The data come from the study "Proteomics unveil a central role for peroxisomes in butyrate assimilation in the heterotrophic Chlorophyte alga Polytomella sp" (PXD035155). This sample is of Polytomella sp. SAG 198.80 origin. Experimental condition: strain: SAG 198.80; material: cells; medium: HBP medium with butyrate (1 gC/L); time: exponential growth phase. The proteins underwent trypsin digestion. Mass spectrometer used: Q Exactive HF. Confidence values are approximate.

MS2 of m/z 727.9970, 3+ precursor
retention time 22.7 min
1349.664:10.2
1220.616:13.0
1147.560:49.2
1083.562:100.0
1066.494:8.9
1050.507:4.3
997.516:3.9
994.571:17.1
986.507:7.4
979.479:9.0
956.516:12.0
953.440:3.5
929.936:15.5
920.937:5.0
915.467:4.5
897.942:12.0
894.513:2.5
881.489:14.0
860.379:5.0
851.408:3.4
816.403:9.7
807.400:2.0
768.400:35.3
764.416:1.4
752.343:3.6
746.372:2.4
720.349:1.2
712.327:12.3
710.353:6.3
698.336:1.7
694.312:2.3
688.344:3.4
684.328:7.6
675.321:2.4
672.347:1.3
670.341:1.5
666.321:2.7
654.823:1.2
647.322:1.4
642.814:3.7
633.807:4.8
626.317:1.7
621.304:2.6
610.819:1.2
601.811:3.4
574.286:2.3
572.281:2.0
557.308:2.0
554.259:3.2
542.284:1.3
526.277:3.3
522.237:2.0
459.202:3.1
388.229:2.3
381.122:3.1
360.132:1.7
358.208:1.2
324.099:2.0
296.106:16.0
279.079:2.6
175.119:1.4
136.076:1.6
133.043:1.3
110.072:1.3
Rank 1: C(cam)YGTSSLEHPAVQMVAM(ox)ER
Posterior probability: 98%
Other contenders: none found
Molecular formula: C90H144N26O31S3 | Calculated mass: 2180.9653 Da | Neutral mass: 2180.969 Da | Order taken from the database: C1-Y2, T4-S5, S6-E8, V12-Q13, A16-E18
Assignments:
1349.664:10.2 (y12-CH4SO)
1220.616:13.0 (y11-CH4SO)
1147.560:49.2 (y10)
1083.562:100.0 (y10-CH4SO)
1066.494:8.9 (unknown)
1050.507:4.3 (y9)
997.516:3.9 (unknown)
994.571:17.1 (unknown)
986.507:7.4 (y9-CH4SO)
979.479:9.0 (y8)
956.516:12.0 (unknown)
953.440:3.5 (unknown)
929.936:15.5 (y17^2)
920.937:5.0 (y17-H2O^2)
915.467:4.5 (y8-CH4SO)
897.942:12.0 (y17-CH4SO^2)
894.513:2.5 (unknown)
881.489:14.0 (unknown)
860.379:5.0 (unknown)
851.408:3.4 (unknown)
816.403:9.7 (y7-CH4SO)
807.400:2.0 (y14^2)
768.400:35.3 (unknown)
764.416:1.4 (unknown)
752.343:3.6 (y6)
746.372:2.4 (unknown)
720.349:1.2 (unknown)
712.327:12.3 (unknown)
710.353:6.3 (unknown)
698.336:1.7 (y12-H2O^2)
694.312:2.3 (unknown)
688.344:3.4 (y6-CH4SO)
684.328:7.6 (unknown)
675.321:2.4 (unknown)
672.347:1.3 (unknown)
670.341:1.5 (unknown)
666.321:2.7 (unknown)
654.823:1.2 (unknown)
647.322:1.4 (unknown)
642.814:3.7 (y11^2)
633.807:4.8 (y11-H2O^2)
626.317:1.7 (unknown)
621.304:2.6 (y5)
610.819:1.2 (unknown)
601.811:3.4 (unknown)
574.286:2.3 (y10^2)
572.281:2.0 (unknown)
557.308:2.0 (y5-CH4SO)
554.259:3.2 (unknown)
542.284:1.3 (y10-CH4SO^2)
526.277:3.3 (unknown)
522.237:2.0 (y4)
459.202:3.1 (unknown)
388.229:2.3 (unknown)
381.122:3.1 (b3)
360.132:1.7 (unknown)
358.208:1.2 (unknown)
324.099:2.0 (b2)
296.106:16.0 (a2)
279.079:2.6 (unknown)
175.119:1.4 (y1)
136.076:1.6 (imm Y)
133.043:1.3 (a1)
110.072:1.3 (imm H)